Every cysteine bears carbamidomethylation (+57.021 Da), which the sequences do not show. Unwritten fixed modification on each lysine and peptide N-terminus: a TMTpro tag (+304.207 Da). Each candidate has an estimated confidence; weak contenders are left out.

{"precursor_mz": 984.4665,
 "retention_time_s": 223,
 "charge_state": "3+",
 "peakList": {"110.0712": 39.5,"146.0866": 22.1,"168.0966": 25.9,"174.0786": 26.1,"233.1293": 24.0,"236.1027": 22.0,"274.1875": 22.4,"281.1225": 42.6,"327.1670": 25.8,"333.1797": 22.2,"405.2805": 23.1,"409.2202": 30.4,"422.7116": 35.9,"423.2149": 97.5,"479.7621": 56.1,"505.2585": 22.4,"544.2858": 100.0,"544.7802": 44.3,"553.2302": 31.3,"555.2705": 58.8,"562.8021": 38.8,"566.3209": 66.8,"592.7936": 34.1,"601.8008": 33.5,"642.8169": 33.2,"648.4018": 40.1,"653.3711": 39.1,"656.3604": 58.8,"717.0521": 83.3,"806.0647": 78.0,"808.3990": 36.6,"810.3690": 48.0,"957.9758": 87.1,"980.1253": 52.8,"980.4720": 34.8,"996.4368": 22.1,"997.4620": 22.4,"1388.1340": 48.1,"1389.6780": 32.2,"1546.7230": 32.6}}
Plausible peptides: {"SVCGHLENTSVGNSPNPSSAENSFR": "good"}
Modifications: only the fixed ones; Molecular formula: C115[13C]7H192N36[15N]2O45S; Mass error: -0.8 ppm; Intensity explained: 30%; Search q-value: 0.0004; From protein: GRAM domain-containing protein 2B (GRAMD2B, Q96HH9); Position in protein: 212-236; Protein's organism: Homo sapiens
Peak labels:
544.29: b7²⁺
423.21: b5²⁺
479.76: b6²⁺
810.37: y7
110.07: Imm-H
592.79: b8-NH3²⁺
642.82: b9-H2O²⁺
1389.68: b10
409.22: y3
505.26: y4-H2O
997.46: y19²⁺

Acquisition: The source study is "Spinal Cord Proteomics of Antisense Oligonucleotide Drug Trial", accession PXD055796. Biological source: Homo sapiens. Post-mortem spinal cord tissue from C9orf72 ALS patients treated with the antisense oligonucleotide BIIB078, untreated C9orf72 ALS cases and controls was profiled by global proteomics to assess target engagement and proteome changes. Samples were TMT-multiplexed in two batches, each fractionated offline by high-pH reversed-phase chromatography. Sample details: run type: fraction series; material: spinal cord tissue; extract: high-pH reversed-phase peptide fraction; fraction: 58. Cleaved with trypsin. Mass spectrometer: Orbitrap Astral. Fragmentation method: HCD.